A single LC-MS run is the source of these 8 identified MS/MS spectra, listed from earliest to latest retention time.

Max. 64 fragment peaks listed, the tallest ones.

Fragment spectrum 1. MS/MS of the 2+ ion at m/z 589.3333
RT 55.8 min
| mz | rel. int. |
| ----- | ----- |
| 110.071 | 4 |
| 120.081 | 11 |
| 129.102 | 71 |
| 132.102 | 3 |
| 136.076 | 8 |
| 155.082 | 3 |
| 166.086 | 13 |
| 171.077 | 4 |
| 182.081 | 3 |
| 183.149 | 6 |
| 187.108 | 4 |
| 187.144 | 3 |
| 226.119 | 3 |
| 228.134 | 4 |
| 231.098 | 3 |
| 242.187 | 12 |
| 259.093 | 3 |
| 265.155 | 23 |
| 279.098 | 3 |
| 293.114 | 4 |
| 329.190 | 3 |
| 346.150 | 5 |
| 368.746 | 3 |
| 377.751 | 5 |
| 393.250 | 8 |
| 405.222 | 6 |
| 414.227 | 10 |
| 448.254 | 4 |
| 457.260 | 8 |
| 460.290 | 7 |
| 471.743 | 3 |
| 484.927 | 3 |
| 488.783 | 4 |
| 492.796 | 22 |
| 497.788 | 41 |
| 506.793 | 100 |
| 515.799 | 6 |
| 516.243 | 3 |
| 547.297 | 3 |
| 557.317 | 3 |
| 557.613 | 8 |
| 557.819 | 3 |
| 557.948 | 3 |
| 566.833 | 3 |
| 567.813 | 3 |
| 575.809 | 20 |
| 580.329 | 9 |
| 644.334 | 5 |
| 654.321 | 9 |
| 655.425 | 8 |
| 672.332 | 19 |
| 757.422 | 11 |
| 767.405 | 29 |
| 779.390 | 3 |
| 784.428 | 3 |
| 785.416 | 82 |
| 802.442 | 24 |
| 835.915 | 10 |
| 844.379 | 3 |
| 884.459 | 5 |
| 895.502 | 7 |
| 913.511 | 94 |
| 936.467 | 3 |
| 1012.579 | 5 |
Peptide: EETRGVLKVF
Est. probability: 0.99
Also possible: none found
Peak assignments:
| m/z | ion |
|---|---|
| 120.081 | Imm-F |
| 166.086 | y1+ |
| 231.098 | a2+ |
| 242.187 | internal LK |
| 259.093 | b2+ |
| 265.155 | y2+ |
| 393.250 | y3+ |
| 448.254 | b8-H2O++ |
| 457.260 | b8++ |
| 460.290 | y8++ |
| 497.788 | b9-H2O++ |
| 506.793 | b9++ |
| 516.243 | b4+ |
| 580.329 | p-H2O++ |
| 644.334 | a6+ |
| 654.321 | b6-H2O+ |
| 672.332 | b6+ |
| 757.422 | a7+ |
| 767.405 | b7-H2O+ |
| 785.416 | b7+ |
| 895.502 | b8-H2O+ |
| 913.511 | b8+ |
| 1012.579 | b9+ |

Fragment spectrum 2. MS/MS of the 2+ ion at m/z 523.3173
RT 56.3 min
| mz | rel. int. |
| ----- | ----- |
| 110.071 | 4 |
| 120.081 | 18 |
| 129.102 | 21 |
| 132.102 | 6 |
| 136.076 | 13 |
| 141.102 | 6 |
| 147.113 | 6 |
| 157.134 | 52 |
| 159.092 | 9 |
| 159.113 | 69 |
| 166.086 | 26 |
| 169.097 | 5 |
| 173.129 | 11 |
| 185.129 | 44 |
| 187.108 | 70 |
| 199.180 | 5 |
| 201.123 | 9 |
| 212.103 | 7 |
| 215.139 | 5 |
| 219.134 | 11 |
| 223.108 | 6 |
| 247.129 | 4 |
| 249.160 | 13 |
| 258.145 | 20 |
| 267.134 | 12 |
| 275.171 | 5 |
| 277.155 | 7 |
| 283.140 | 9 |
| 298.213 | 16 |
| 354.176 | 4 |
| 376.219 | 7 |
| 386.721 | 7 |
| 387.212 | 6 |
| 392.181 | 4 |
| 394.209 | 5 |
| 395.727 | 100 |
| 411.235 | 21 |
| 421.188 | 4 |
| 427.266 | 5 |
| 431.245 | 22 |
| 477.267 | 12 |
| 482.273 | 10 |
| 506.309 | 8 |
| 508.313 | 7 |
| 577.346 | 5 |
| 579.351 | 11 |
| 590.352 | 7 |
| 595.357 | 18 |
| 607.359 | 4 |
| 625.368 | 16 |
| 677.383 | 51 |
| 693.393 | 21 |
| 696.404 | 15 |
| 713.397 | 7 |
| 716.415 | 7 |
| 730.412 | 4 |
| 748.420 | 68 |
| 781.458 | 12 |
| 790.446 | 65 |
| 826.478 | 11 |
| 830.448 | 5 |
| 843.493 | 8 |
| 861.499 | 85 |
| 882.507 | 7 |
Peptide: ALLASLTTQK
Est. probability: 0.99
Also possible: none found
Peak assignments:
| m/z | ion |
|---|---|
| 129.102 | y1-H2O+ |
| 147.113 | y1+ |
| 157.134 | a2+ |
| 185.129 | b2+ |
| 258.145 | y2-NH3+ |
| 275.171 | y2+ |
| 298.213 | b3+ |
| 376.219 | y3+ |
| 477.267 | y4+ |
| 590.352 | y5+ |
| 677.383 | y6+ |
| 730.412 | y7-H2O+ |
| 748.420 | y7+ |
| 843.493 | y8-H2O+ |
| 861.499 | y8+ |
Probably co-isolated: SVAPNAKITF (2+), giving y1+ 166.086, b2+ 187.108, y2+ 267.134, y4+ 508.313, y5+ 579.351, y6+ 693.393, b8+ 781.458, y7+ 790.446, b9+ 882.507

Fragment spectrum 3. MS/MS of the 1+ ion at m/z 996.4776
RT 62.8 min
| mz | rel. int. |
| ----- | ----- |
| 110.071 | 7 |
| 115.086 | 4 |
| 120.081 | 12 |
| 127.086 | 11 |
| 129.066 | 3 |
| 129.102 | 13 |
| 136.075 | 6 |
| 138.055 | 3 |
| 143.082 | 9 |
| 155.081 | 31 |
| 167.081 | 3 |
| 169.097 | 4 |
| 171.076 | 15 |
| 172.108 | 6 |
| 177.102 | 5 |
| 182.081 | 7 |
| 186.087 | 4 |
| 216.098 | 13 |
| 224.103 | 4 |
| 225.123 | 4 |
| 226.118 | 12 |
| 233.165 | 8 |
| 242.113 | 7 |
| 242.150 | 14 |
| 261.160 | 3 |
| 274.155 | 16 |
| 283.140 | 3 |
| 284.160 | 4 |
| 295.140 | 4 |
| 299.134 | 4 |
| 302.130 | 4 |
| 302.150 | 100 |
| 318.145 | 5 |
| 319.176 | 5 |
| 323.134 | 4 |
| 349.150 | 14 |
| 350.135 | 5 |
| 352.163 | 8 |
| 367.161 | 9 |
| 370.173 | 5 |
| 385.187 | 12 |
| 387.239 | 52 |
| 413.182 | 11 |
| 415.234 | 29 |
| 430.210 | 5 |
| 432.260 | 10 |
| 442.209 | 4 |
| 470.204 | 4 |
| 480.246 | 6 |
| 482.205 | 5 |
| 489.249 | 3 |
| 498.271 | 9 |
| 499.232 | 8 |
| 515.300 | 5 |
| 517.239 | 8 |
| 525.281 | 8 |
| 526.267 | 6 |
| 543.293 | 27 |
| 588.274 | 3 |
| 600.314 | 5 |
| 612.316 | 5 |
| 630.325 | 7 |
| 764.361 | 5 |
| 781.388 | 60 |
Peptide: SQPGFIQGY
Est. probability: 0.99
Also possible: none found
Peak assignments:
| m/z | ion |
|---|---|
| 120.081 | Imm-F |
| 136.075 | Imm-Y |
| 182.081 | y1+ |
| 216.098 | b2+ |
| 283.140 | internal QPG |
| 302.150 | internal PGF |
| 349.150 | y3-H2O+ |
| 352.163 | b4-H2O+ |
| 367.161 | y3+ |
| 370.173 | b4+ |
| 415.234 | internal PGFI |
| 430.210 | internal QPGF |
| 480.246 | y4+ |
| 489.249 | a5+ |
| 499.232 | b5-H2O+ |
| 517.239 | b5+ |
| 543.293 | internal PGFIQ |
| 600.314 | internal PGFIQG |
| 612.316 | b6-H2O+ |
| 630.325 | b6+ |
| 764.361 | y7-NH3+ |
| 781.388 | y7+ |

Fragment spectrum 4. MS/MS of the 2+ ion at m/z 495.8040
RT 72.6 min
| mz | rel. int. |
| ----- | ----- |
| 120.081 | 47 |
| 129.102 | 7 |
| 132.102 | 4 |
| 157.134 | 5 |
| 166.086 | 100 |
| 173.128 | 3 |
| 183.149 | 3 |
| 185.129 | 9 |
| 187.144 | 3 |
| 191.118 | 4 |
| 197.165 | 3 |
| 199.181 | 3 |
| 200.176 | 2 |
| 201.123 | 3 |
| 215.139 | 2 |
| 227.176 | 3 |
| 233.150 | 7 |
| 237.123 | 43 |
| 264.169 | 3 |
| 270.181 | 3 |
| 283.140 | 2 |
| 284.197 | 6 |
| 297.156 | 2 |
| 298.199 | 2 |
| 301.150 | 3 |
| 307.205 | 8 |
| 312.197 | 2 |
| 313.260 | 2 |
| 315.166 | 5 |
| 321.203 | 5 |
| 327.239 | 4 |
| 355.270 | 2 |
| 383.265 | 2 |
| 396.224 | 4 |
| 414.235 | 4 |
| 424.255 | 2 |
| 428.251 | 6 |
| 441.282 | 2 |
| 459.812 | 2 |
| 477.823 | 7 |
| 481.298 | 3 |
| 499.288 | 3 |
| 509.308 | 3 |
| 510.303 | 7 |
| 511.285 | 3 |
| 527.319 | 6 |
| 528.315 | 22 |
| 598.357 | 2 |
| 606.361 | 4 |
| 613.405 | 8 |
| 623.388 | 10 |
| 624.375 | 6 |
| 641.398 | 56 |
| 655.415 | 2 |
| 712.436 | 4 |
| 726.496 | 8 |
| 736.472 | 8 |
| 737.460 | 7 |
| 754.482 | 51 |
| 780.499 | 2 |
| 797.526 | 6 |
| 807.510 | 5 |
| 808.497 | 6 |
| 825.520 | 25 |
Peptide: KVVNSILAF
Est. probability: 0.99
Also possible: none found
Peak assignments:
| m/z | ion |
|---|---|
| 120.081 | Imm-F |
| 157.134 | internal LA-CO |
| 166.086 | y1+ |
| 173.128 | internal SI-CO |
| 185.129 | internal LA |
| 199.181 | internal IL-CO |
| 200.176 | a2+ |
| 201.123 | internal SI |
| 227.176 | internal IL |
| 237.123 | y2+ |
| 283.140 | internal VNS-H2O |
| 297.156 | internal NSI-H2O |
| 301.150 | internal VNS |
| 312.197 | b6-H2O++ |
| 315.166 | internal NSI |
| 321.203 | b6++ |
| 327.239 | b3+ |
| 414.235 | internal VNSI |
| 424.255 | b4-NH3+ |
| 428.251 | internal NSIL |
| 441.282 | b4+ |
| 510.303 | b5-H2O+ |
| 511.285 | b5-NH3+ |
| 528.315 | b5+ |
| 613.405 | a6+ |
| 623.388 | b6-H2O+ |
| 624.375 | b6-NH3+ |
| 641.398 | b6+ |
| 736.472 | b7-H2O+ |
| 737.460 | b7-NH3+ |
| 754.482 | b7+ |
| 797.526 | a8+ |
| 807.510 | b8-H2O+ |
| 808.497 | b8-NH3+ |
| 825.520 | b8+ |

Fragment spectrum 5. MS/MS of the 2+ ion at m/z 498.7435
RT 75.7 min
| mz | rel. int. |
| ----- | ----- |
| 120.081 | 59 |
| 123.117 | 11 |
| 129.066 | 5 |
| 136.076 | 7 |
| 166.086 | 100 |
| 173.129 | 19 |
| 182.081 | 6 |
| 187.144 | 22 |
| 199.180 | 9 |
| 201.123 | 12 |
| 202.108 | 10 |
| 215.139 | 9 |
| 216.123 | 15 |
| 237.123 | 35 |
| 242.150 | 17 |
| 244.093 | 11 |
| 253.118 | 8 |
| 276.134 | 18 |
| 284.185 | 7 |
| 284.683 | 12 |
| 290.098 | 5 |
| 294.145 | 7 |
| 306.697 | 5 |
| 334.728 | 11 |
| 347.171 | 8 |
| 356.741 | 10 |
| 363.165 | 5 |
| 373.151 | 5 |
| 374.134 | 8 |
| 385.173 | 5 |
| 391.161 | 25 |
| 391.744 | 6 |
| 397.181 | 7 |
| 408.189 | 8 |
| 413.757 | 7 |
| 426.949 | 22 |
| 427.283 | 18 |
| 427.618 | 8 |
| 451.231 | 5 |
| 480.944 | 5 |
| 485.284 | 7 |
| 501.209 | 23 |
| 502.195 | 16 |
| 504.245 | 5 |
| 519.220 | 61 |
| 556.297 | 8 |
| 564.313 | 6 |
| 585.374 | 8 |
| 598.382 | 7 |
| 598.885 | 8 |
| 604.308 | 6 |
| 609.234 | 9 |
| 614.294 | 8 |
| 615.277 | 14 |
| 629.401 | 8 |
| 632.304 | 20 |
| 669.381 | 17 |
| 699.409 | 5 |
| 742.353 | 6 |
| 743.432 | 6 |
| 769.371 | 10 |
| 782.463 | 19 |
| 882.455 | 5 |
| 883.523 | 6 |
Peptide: QDFQIQAF
Est. probability: 0.99
Also possible: none found
Peak assignments:
| m/z | ion |
|---|---|
| 120.081 | Imm-F |
| 166.086 | y1+ |
| 237.123 | y2+ |
| 242.150 | internal QI |
| 244.093 | b2+ |
| 276.134 | internal FQ |
| 347.171 | y3-H2O+ |
| 363.165 | a3+ |
| 373.151 | b3-H2O+ |
| 374.134 | b3-NH3+ |
| 391.161 | b3+ |
| 501.209 | b4-H2O+ |
| 502.195 | b4-NH3+ |
| 504.245 | internal DFQI |
| 519.220 | b4+ |
| 604.308 | a5+ |
| 614.294 | b5-H2O+ |
| 615.277 | b5-NH3+ |
| 632.304 | b5+ |
| 742.353 | b6-H2O+ |

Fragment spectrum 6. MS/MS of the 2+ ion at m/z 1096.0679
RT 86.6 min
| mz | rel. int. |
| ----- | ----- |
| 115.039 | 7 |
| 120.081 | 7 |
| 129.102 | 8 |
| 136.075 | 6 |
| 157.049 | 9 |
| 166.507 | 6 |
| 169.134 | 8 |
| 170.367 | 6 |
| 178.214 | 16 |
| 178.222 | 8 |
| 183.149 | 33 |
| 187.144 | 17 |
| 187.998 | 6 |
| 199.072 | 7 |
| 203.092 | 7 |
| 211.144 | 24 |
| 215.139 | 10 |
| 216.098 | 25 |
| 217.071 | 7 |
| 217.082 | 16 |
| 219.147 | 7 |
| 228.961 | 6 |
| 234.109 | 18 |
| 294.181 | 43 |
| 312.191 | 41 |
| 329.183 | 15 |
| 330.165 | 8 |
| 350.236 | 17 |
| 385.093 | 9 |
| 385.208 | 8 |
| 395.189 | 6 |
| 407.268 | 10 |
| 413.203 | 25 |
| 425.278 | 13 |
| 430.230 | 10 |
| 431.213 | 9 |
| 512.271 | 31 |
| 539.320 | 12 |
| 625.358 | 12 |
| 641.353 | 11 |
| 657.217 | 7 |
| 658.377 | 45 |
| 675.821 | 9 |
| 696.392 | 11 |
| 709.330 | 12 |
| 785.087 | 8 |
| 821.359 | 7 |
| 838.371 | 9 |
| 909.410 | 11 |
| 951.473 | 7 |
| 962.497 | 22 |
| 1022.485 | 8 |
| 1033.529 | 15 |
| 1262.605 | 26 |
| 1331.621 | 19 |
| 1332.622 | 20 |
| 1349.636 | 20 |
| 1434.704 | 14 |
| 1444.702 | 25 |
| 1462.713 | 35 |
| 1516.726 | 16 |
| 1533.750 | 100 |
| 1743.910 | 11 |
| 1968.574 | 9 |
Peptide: [Gln->pyro-Glu]-QSTLVIAEHANDSLAPITLNT
Est. probability: 0.99
Also possible: none found
Peak assignments:
| m/z | ion |
|---|---|
| 183.149 | internal PI-CO |
| 187.144 | internal TL-CO |
| 199.072 | b2+ |
| 211.144 | internal PI |
| 215.139 | internal TL |
| 216.098 | y2-H2O+ |
| 217.082 | y2-NH3+ |
| 234.109 | y2+ |
| 294.181 | internal PIT-H2O |
| 312.191 | internal PIT |
| 329.183 | y3-H2O+ |
| 330.165 | y3-NH3+ |
| 385.208 | a4+ |
| 395.189 | b4-H2O+ |
| 413.203 | b4+ |
| 425.278 | internal PITL |
| 430.230 | y4-H2O+ |
| 431.213 | y4-NH3+ |
| 512.271 | b5+ |
| 539.320 | internal PITLN |
| 625.358 | b6+ |
| 641.353 | y6-NH3+ |
| 658.377 | y6+ |
| 696.392 | b7+ |
| 962.497 | b9+ |
| 1033.529 | b10+ |
| 1262.605 | b12+ |
| 1331.621 | b13-H2O+ |
| 1332.622 | b13-NH3+ |
| 1349.636 | b13+ |
| 1444.702 | b14-H2O+ |
| 1462.713 | b14+ |
| 1516.726 | b15-NH3+ |
| 1533.750 | b15+ |
| 1743.910 | b17+ |

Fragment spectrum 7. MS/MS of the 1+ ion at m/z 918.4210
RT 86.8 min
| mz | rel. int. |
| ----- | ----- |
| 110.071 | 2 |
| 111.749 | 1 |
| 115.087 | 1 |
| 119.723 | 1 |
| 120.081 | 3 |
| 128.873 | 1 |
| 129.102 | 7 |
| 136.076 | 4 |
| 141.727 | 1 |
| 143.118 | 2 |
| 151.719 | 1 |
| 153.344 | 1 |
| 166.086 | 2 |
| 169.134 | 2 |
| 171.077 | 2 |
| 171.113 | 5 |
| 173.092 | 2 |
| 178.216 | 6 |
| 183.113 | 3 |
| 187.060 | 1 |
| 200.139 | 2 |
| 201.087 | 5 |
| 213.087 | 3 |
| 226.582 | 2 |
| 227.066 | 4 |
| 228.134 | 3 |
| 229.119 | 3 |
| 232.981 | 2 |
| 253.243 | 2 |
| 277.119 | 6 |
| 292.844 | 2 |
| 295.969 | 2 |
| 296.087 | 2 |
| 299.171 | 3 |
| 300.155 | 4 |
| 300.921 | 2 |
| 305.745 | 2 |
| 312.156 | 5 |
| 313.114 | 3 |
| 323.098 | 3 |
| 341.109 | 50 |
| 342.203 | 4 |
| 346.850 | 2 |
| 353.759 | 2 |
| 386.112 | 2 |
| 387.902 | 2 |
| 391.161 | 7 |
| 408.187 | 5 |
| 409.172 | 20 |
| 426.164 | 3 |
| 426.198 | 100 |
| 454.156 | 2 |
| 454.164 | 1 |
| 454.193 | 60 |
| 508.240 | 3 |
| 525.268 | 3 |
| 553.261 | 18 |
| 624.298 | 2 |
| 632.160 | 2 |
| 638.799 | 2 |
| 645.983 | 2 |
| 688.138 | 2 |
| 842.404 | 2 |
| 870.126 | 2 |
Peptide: [Gln->pyro-Glu]-QDNIVAEF
Est. probability: 0.99
Also possible: none found
Peak assignments:
| m/z | ion |
|---|---|
| 120.081 | Imm-F |
| 166.086 | y1+ |
| 227.066 | b2+ |
| 277.119 | y2-H2O+ |
| 300.155 | internal VAE |
| 313.114 | a3+ |
| 341.109 | b3+ |
| 426.198 | a4+ |
| 454.193 | b4+ |
| 525.268 | a5+ |
| 553.261 | b5+ |
| 624.298 | b6+ |

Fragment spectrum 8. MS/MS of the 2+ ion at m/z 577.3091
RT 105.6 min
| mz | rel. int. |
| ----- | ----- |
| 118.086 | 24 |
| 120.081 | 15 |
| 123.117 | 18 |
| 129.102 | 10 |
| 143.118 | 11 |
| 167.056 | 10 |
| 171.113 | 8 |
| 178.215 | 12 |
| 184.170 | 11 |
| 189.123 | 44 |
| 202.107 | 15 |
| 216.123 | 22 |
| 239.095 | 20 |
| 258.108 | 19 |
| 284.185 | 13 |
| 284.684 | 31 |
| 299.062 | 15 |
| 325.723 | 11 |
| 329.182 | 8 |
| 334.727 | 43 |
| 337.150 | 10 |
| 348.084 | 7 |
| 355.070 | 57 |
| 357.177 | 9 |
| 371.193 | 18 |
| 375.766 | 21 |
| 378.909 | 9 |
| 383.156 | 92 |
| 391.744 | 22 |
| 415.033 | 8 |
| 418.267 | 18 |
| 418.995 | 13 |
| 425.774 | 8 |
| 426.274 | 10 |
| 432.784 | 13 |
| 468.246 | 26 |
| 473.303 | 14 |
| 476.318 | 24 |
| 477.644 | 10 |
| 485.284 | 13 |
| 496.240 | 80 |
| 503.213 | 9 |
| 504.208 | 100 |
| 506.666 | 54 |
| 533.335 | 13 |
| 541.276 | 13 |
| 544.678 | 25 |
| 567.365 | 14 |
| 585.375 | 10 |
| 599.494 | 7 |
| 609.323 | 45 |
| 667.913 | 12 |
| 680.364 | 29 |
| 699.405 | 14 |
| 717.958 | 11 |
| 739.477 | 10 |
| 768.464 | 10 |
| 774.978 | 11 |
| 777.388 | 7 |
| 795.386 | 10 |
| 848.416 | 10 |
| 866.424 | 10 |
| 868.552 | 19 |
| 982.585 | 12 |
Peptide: [Gln->pyro-Glu]-QGVDLLADAVAV
Est. probability: 0.99
Also possible: none found
Peak assignments:
| m/z | ion |
|---|---|
| 118.086 | y1+ |
| 171.113 | y2-H2O+ |
| 189.123 | y2+ |
| 258.108 | internal ADA |
| 357.177 | internal ADAV |
| 371.193 | internal LADA |
| 383.156 | b4+ |
| 468.246 | a5+ |
| 496.240 | b5+ |
| 609.323 | b6+ |
| 680.364 | b7+ |
| 795.386 | b8+ |
| 848.416 | b9-H2O+ |
| 866.424 | b9+ |

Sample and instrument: The sample was sourced from Homo sapiens. Sample conditions: extract: HLA-I bound peptides (immunoprecipitation). Measurement was carried out with no protease digestion. Instrument: Orbitrap Fusion Lumos, HCD.